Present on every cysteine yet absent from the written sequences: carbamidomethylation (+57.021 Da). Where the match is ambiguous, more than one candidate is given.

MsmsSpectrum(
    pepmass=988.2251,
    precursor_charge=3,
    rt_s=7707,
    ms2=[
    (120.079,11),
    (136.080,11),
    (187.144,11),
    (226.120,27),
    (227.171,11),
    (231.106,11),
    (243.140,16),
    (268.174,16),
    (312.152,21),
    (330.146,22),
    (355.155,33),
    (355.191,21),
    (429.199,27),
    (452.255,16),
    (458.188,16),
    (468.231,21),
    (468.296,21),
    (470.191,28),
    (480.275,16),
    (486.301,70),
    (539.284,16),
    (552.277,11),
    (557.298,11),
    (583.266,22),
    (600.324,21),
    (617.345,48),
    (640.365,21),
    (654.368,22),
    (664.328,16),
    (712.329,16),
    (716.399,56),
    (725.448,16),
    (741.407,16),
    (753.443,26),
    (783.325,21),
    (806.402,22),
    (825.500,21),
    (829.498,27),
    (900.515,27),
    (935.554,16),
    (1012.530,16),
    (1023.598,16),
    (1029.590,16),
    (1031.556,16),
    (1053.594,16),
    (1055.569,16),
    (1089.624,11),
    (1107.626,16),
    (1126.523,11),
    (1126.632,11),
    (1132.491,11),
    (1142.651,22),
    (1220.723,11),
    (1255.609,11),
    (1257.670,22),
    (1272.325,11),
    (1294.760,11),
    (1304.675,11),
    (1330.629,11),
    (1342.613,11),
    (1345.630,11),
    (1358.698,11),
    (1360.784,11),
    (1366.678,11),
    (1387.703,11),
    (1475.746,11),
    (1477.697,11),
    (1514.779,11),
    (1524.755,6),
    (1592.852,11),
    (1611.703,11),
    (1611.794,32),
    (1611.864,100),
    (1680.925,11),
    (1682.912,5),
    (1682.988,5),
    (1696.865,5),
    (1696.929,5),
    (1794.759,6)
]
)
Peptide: LLAVEAGVSIATLLPQEDLEALVMPTLR
Conf.: 90%
PTMs: none
Molecular formula: C133H228N32O41S
Calculated monoisotopic mass: 2961.6460 Da
Mass error: +2.5 ppm
Share of listed intensity explained: 44%
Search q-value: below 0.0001
Order taken from the database: A3-G7, S9-L14, Q16-E17, P25-R28
Annotated peaks: 486.301 y4 | 617.345 y5 | 716.399 y6 | 829.498 y7 | 900.515 y8 | 1029.590 y9 | 1142.651 y10 | 1257.670 y11 | 1514.779 y13 | 1611.864 y14 | 227.171 b2 | 654.368 b7 | 753.443 b8 | 468.296 y4-18 | 600.324 y5-17 | 1012.530 y9-17 | 1053.594 y19-17^2 | 935.554 b10-18 | 1107.626 b12-18 | 1220.723 b13-18 | 725.448 a8 | 330.146 internal MPT | 583.266 internal PQEDL

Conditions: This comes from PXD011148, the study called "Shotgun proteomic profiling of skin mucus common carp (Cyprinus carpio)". The origin of the sample is Cyprinus carpio. Conditions of this sample: material: skin mucus; treatment: Ichthyophthirius multifiliis exposure by cohabitation; time: 9 days post-exposure; group: exposed 9 days. Peptides were produced with trypsin as the protease. What were the spectra measured on? TripleTOF 5600.